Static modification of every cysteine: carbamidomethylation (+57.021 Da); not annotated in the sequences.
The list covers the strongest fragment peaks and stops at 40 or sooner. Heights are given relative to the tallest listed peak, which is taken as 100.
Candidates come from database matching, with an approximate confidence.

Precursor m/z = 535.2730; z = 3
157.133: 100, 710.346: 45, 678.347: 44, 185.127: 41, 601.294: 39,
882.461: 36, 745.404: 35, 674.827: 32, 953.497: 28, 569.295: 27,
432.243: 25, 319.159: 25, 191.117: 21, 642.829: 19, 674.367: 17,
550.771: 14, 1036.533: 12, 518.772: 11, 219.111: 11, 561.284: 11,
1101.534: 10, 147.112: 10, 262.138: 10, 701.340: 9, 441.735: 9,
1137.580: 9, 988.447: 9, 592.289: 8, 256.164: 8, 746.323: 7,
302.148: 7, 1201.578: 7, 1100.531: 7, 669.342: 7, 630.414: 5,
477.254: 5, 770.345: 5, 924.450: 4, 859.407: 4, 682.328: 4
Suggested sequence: ALAFTM[+15.9949]AHALELGDK, near certain, 99%
PTMs: oxidation on M6 | Elemental formula: C71H114N18O22S | Error: -6.5 ppm | Cleavages seen: 13 of 14 | Neutral mass: 1602.797 Da | Stretches of unproven order: A1-L2
Peak labels: 147.112 (y1); 157.133 (a2); 185.127 (b2); 191.117 (int. AF-28); 219.111 (int. AF); 256.164 (b3); 262.138 (y2); 319.159 (y3); 432.243 (y4); 441.735 (y8(2+)); 477.254 (y9(2+)); 518.772 (y10-64(2+)); 550.771 (y10(2+)); 561.284 (y5); 569.295 (y11-64(2+)); 592.289 (y11-18(2+)); 601.294 (y11(2+)); 642.829 (y12-64(2+)); 674.367 (y6); 674.827 (y12(2+)); 678.347 (y13-64(2+)); 701.340 (y13-18(2+)); 710.346 (y13(2+)); 745.404 (y7); 859.407 (b8); 882.461 (y8); 953.497 (y9); 1036.533 (y10-64); 1100.531 (y10); 1137.580 (y11-64); 1201.578 (y11)

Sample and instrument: Protease: trypsin. Instrument: Orbitrap Fusion Lumos; fragmentation: HCD.